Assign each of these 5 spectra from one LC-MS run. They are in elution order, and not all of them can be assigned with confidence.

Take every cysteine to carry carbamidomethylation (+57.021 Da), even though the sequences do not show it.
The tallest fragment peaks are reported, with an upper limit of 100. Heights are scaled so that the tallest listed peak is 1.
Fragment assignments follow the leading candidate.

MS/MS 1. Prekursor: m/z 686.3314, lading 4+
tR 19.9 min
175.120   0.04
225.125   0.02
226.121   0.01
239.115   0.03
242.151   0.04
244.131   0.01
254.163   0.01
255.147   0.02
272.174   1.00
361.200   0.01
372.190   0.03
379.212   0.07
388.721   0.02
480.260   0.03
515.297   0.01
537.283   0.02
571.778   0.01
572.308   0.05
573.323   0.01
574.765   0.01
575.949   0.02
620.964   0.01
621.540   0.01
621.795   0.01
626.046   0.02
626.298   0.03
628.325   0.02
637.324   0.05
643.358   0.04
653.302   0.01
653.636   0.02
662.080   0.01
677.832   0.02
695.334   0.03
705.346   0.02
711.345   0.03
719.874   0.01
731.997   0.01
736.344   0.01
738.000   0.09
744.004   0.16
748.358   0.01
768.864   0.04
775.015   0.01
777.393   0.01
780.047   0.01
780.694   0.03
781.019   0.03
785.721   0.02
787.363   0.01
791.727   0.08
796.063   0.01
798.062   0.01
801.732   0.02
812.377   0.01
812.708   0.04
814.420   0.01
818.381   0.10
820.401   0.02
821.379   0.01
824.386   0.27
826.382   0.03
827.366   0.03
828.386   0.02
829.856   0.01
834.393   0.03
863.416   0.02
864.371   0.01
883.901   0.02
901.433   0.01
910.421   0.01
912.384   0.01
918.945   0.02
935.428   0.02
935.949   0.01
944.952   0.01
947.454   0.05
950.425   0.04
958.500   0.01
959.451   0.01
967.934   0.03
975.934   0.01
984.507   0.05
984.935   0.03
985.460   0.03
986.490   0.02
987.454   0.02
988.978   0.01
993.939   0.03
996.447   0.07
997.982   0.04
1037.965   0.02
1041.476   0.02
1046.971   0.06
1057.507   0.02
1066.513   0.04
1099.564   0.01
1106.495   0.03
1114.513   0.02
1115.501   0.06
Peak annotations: 175.120 [y1 +R], 272.174 [y2 +P], 515.297 [y4 +KD], 643.358 [y5 +Q], 958.500 [y8 +DSI], 834.393 [y23^3+], 626.046 [y23^4+], 242.151 [b2 +LQ], 379.212 [b3 +H], 480.260 [b4 +T], 537.283 [b5 +G], 820.401 [b8 +PAD], 935.428 [b9 +D], 950.425 [b18^2+], 993.939 [b19^2+ +S], 1114.513 [b21^2+ +IQ], 824.386 [b23^3+ +KD], 254.163 [y2-H2O], 255.147 [y2-NH3], 225.125 [b2-NH3], 361.200 [b3-H2O], 695.334 [b14-H3PO4^2+], 827.366 [b16-H2O^2+], 883.901 [b17-H2O^2+], 901.433 [b18-H3PO4^2+], 944.952 [b19-H3PO4^2+], 984.935 [b19-H2O^2+], 1041.476 [b20-H2O^2+], 226.121 [internal GPA], 239.115 [internal HT], 244.131 [internal KD], 372.190 [internal QKD], 626.298 [y23^4+ iso1]
Call: LQHTGPADDGATRS[Phospho]PSIDSIQKDPR, fairly high, 85%; else LQHTGPADDGAT[Phospho]RSPSIDSIQKDPR, very low, 5%; else LQHTGPADDGATRSPS[Phospho]IDSIQKDPR, very low, 5%
Molecular formula: C110H181N36O44P
Calculated mass: 2741.2770 Da
Organism: Mus musculus

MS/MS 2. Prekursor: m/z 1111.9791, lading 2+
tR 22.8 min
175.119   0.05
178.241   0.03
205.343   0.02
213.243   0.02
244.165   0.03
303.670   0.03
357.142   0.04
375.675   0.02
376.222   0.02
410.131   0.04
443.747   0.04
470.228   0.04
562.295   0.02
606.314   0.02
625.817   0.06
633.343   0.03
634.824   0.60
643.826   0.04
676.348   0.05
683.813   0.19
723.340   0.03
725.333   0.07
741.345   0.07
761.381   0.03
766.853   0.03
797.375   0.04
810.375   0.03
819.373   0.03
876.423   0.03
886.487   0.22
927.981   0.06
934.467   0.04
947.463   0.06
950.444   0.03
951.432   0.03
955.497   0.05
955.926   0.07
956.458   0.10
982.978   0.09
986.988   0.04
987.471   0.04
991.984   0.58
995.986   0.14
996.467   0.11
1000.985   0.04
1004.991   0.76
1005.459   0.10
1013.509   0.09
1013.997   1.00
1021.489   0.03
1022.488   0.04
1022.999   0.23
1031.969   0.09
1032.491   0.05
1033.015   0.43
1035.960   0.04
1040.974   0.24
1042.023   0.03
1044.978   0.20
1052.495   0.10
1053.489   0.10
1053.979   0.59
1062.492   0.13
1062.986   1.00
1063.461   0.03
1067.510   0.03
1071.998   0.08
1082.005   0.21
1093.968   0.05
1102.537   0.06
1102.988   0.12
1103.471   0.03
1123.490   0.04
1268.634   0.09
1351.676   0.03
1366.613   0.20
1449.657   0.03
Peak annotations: 175.119 [y1 +R], 562.295 [y5], 886.487 [y8 +PRA], 1053.489 [y9 +S[Phospho]], 1366.613 [y12 +PSE], 683.813 [y12^2+], 1268.634 [y12-H3PO4], 634.824 [y12-H3PO4^2+], 1449.657 [y13-H3PO4], 725.333 [y13-H3PO4^2+], 819.373 [y15-H3PO4^2+], 1005.459 [y19-H3PO4^2+], 357.142 [b4-H2O], 470.228 [b5-H2O], 1062.986 [precursor-H3PO4^2+], 1103.471 [precursor-NH3^2+]
Call: DTASLSTT[Phospho]PSES[Phospho]PRAQATSR, medium, 80%; else something else, very low, 20%

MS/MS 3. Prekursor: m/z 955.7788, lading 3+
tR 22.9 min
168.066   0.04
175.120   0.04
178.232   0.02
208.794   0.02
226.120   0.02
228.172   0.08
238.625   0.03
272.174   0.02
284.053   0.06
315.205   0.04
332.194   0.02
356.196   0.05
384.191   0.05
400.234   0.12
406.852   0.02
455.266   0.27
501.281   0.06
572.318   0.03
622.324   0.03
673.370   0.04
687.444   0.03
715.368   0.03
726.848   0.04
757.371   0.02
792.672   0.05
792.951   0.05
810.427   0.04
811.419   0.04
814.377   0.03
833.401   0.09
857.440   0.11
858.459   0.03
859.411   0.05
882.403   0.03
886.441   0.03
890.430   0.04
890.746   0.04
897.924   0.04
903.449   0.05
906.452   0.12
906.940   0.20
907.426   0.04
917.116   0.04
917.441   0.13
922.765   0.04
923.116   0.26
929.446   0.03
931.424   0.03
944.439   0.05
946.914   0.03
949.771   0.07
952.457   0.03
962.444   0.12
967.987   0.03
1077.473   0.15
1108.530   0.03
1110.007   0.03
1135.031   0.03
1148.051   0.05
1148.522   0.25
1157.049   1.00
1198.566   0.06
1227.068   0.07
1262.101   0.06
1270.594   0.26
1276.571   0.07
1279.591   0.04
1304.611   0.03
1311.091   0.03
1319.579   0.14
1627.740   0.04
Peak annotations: 175.120 [y1 +R], 400.234 [y3 +PQ], 501.281 [y4 +T], 572.318 [y5 +A], 673.370 [y6 +T], 833.401 [y7 +C], 962.444 [y8 +E], 1077.473 [y9 +D], 1148.522 [y10 +A], 1276.571 [y11 +Q], 1108.530 [y20^2+], 1157.049 [y21^2+ +P], 1319.579 [y24^2+ +SGT[Phospho]], 228.172 [b2 +VK], 315.205 [b3 +S], 903.449 [b8], 622.324 [b12^2+], 859.411 [b16^2+], 952.457 [b18^2+ +AD], 944.439 [y8-H2O], 1148.051 [y21-H2O^2+], 1198.566 [y22-H3PO4^2+], 1227.068 [y23-H3PO4^2+], 1270.594 [y24-H3PO4^2+], 1311.091 [y24-NH3^2+], 455.266 [b5-H3PO4], 886.441 [b8-NH3], 810.427 [b16-H3PO4^2+], 967.987 [b19-H3PO4^2+], 923.116 [precursor-H3PO4^3+], 949.771 [precursor-H2O^3+], 226.120 [internal PQ]
Call: VKSGT[Phospho]PPRPGSVTNMQADECTATPQR, high, 98%
Molecular formula: C113H190N37O44PS2
Calculated mass: 2864.2946 Da
Organism: Mus musculus

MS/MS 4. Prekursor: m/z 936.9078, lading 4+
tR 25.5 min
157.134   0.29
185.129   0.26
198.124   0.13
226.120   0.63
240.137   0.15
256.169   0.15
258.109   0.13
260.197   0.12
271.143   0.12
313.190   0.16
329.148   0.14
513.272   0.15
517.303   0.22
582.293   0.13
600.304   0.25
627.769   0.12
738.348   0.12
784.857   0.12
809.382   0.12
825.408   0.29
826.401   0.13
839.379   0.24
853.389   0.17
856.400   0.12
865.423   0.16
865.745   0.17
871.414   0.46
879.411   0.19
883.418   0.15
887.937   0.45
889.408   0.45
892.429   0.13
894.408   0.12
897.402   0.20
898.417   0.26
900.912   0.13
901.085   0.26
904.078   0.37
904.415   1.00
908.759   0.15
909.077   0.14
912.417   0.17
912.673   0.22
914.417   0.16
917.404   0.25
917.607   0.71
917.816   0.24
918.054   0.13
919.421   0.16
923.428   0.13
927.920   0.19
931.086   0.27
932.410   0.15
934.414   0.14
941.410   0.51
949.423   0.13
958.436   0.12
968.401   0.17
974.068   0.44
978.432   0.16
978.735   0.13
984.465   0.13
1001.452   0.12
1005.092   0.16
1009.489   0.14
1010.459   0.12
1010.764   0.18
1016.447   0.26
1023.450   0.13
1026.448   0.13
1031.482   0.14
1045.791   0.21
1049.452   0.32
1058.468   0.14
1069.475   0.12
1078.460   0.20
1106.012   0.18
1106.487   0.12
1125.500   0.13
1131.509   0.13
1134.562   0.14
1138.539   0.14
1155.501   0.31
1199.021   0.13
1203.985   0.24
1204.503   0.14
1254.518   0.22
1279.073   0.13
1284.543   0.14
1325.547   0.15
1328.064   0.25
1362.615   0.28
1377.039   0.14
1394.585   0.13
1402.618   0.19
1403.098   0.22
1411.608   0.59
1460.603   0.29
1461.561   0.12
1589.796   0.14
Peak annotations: 260.197 [y2 +LK], 517.303 [y4 +QE], 889.408 [y7 +PCD], 1254.518 [y10 +PTS[Phospho]], 627.769 [y10^2+], 1325.547 [y11 +A], 1203.985 [y20^2+], 918.054 [y24^3+], 1460.603 [y26^2+ +PA], 974.068 [y26^3+], 185.129 [b2 +LA], 256.169 [b3 +A], 313.190 [b4 +G], 513.272 [b6 +AE], 600.304 [b7 +S], 825.408 [b9 +PQ], 871.414 [y7-H2O], 958.436 [y8-H3PO4], 1394.585 [y12-H3PO4], 883.418 [y15-H3PO4^2+], 1106.487 [y19-H3PO4^2+], 1411.608 [y26-H3PO4^2+], 582.293 [b7-H2O], 1010.459 [b21-H2O^2+], 157.134 [a2], 912.417 [precursor-H3PO4^4+], 932.410 [precursor-H2O^4+], 258.109 [internal GAE], 271.143 [internal AAGA], 329.148 [internal AGAE], 912.673 [precursor-H3PO4^4+ iso1]
Call: LAAGAESPQPASGNSPSEDDRSKS[Phospho]APTS[Phospho]PCDQELK, medium, 75%; else LAAGAESPQPASGNSPSEDDRS[Phospho]KSAPTS[Phospho]PCDQELK, very low, 5%; else LAAGAESPQPASGNSPS[Phospho]EDDRSKSAPTS[Phospho]PCDQELK, very low, 5%; else something else, very low, 15%
Organism: Mus musculus

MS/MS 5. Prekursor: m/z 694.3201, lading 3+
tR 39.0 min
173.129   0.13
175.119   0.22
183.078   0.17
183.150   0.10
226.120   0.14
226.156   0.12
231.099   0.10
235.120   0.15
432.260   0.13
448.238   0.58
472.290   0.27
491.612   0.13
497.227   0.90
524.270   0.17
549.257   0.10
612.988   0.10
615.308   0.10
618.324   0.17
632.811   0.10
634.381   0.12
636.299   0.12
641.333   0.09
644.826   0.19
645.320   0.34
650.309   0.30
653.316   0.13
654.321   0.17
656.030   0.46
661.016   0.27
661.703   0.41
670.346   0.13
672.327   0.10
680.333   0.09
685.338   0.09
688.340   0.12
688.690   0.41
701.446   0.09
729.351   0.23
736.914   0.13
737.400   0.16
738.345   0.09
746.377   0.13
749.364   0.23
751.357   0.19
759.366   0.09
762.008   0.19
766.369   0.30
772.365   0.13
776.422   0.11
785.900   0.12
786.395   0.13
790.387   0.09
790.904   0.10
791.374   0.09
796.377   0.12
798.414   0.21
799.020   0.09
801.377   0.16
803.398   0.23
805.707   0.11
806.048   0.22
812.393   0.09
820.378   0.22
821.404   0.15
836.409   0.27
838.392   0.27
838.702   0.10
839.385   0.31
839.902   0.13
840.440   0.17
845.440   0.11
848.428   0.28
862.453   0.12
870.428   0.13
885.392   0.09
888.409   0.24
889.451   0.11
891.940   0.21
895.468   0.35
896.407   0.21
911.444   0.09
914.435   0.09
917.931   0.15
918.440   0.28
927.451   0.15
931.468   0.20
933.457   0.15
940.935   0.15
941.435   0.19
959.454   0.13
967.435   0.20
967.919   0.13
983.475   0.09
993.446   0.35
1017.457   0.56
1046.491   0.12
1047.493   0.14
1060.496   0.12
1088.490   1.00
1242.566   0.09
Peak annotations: 175.119 [y1 +R], 472.290 [y4 +PSL], 993.446 [y9], 497.227 [y9^2+], 796.377 [y14^2+], 839.902 [y15^2+ +S], 940.935 [y17^2+ +SD], 759.366 [b7], 888.409 [b8 +E], 1017.457 [b9 +E], 1088.490 [b10 +A], 1242.566 [b12 +PG], 798.414 [y8-H3PO4], 895.468 [y9-H3PO4], 448.238 [y9-H3PO4^2+], 790.904 [y15-H3PO4^2+], 848.428 [y16-H3PO4^2+], 891.940 [y17-H3PO4^2+], 927.451 [y18-H3PO4^2+], 967.435 [y18-H2O^2+], 183.078 [b2-H2O], 1060.496 [a10], 226.120 [internal APG], 941.435 [y17^2+ iso1]
Call: [Acetyl]-SASDSIREEAPGAES[Phospho]PSLR, fairly high, 90%
Molecular formula: C81H134N25O37P
Calculated mass: 2079.9110 Da
Organism: Mus musculus

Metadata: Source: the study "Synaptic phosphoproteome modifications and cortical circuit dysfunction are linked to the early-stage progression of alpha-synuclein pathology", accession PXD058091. Sample source (organism): Mus musculus. Cortex homogenized in ammonium bicarbonate with inhibitors, acetone precipitated, reduced/alkylated (iodoethanol), barocycler trypsin digestion, C18 desalting, PolyMAC phosphopeptide enrichment; nanoLC C18 160-min gradient, Orbitrap Fusion Lumos DDA HCD. Experimental condition: strain: C57; material: sensorimotor cortex homogenate; treatment: alpha-synuclein preformed fibrils; time: 3 months post-injection; extract: phosphopeptide enrichment (PolyMAC). Peptides were produced with trypsin as the protease. Acquired on Orbitrap Fusion Lumos with HCD.